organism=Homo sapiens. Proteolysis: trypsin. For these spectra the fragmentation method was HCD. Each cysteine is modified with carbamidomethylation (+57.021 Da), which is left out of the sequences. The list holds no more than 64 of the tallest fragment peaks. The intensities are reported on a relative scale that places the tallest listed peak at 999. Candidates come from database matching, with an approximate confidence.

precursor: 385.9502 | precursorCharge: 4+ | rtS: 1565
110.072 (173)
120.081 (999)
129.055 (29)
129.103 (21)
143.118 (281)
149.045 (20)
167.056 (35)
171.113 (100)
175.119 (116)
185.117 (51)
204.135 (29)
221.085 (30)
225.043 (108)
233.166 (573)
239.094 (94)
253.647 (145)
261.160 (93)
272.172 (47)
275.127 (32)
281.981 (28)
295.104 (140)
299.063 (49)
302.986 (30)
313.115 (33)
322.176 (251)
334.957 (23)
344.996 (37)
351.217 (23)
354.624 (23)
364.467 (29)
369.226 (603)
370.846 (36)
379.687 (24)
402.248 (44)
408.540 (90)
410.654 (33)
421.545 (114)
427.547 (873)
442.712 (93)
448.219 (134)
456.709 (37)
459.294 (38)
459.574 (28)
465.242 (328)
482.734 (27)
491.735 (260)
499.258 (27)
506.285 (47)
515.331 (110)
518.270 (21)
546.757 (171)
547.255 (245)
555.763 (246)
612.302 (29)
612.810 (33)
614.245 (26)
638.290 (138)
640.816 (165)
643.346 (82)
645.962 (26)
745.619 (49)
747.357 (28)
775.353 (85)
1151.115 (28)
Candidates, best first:
* FLGLQSHDHHPPR (0.99)
PTMs: none
Elemental formula: C69H101N23O18
Precursor error: +1.4 ppm
Cleavages seen: 12 of 12
Protein match: Bestrophin-1 (BEST1, O76090)
Species: Homo sapiens
Order not shown by the fragments: none
Fragment matches: 175.119 -> y1; 272.172 -> y2; 369.226 -> y3; 185.117 -> y3²⁺; 506.285 -> y4; 253.647 -> y4²⁺; 643.346 -> y5; 322.176 -> y5²⁺; 379.687 -> y6²⁺; 448.219 -> y7²⁺; 491.735 -> y8²⁺; 555.763 -> y9²⁺; 370.846 -> y9³⁺; 612.302 -> y10²⁺; 408.540 -> y10³⁺; 640.816 -> y11²⁺; 427.547 -> y11³⁺; 465.242 -> y12³⁺; 261.160 -> b2; 351.217 -> y3-H2O; 482.734 -> y8-H2O²⁺; 546.757 -> y9-H2O²⁺; 547.255 -> y9-NH3²⁺; 233.166 -> a2; 143.118 -> internal LG-CO; 171.113 -> internal LG; 275.127 -> internal HH; 110.072 -> H immonium; 120.081 -> F immonium